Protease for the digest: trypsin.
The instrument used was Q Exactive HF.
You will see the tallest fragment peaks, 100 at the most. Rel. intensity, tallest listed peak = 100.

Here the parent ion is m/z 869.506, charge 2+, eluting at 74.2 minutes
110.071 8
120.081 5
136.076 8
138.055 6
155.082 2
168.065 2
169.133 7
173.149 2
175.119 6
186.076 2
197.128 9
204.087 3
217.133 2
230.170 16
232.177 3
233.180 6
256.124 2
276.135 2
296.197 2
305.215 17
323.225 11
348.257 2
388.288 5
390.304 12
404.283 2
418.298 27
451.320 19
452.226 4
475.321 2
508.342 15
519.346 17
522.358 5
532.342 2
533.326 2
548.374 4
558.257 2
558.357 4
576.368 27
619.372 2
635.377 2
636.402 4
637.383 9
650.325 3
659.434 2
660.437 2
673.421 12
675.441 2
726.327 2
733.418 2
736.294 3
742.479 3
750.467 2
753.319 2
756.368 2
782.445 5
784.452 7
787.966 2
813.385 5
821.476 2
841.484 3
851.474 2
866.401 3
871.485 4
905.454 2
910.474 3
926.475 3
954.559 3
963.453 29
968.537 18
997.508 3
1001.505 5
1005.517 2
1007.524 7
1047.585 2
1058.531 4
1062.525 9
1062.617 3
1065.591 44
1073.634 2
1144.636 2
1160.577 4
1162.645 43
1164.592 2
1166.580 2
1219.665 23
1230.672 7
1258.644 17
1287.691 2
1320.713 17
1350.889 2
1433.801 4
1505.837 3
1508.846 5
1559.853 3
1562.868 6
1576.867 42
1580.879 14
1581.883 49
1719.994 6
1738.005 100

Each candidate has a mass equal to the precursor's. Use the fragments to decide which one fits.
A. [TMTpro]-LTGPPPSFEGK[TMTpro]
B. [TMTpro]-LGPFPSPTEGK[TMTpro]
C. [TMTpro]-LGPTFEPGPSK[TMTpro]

A

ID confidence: very high, 99%
Peak identities:
120.08 → imm. F
305.22 → intact tag
390.30 → a1
418.30 → b1
451.32 → y1
508.34 → y2
519.35 → b2
548.37 → a3
558.26 → int(PPSFE)
558.36 → b3-H2O
576.37 → b3
619.37 → y3-H2O
637.38 → y3
673.42 → b4
784.45 → y4
871.49 → y5
954.56 → b7
968.54 → y6
1047.59 → y7-H2O
1065.59 → y7
1144.64 → y8-H2O
1162.65 → y8
1219.67 → y9
1230.67 → b9
1287.69 → b10
1320.71 → y10
1738.01 → precursor